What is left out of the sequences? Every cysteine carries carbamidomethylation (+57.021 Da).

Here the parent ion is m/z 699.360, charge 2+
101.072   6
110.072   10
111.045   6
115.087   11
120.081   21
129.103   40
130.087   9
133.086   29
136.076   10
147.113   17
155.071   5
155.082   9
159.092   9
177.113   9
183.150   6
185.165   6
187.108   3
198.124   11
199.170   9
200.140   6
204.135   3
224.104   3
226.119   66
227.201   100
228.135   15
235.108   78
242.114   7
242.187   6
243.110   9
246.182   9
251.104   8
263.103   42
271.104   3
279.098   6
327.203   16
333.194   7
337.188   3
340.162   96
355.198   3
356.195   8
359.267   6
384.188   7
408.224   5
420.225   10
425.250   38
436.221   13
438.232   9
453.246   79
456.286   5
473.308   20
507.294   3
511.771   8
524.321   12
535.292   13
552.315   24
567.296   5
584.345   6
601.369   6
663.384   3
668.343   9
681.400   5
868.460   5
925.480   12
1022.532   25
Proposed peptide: DFLPGSITFSWK
P(correct): 0.99
Mods: none; Chemical formula: C68H96N14O18; Bonds covered: 9 of 11; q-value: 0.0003
Explained peaks:
y1 147.11
y2 333.19
y3 420.23
y4 567.30
y5 668.34
y7 868.46
y8 925.48
y9 1022.53
y9++ 511.77
b2 263.10
y1-H2O 129.10
y1-NH3 130.09
a2 235.11
int. PGS-H2O 224.10
int. PGS 242.11
int. LPGS 355.20
imm F 120.08
imm W 159.09

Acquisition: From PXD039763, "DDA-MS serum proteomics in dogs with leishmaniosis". The specimen is from Canis lupus familiaris. Conditions of this sample: material: serum; extract: SCX elution 100 mM NH4HCO3. Digestion: trypsin. The data come from Q Exactive.